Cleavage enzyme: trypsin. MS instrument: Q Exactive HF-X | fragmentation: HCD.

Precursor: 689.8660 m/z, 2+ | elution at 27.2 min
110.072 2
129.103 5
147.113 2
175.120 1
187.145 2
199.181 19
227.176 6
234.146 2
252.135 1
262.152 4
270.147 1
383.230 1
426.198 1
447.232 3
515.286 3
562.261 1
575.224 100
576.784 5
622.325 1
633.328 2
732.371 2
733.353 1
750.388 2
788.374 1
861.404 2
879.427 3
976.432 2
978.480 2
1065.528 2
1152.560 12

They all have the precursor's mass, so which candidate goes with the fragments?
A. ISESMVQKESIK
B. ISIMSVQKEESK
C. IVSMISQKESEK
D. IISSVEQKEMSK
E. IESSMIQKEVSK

Result: D, IISSVEQKEMSK.

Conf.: near certain
Peaks accounted for: 129.103 = y1-H2O, 147.113 = y1, 199.181 = a2, 227.176 = b2, 234.146 = y2, 383.230 = b4-H2O, 576.784 = y10^2, 622.325 = y5, 633.328 = y11^2, 732.371 = y6-H2O, 733.353 = y6-NH3, 750.388 = y6, 879.427 = y7, 1065.528 = y9, 1152.560 = y10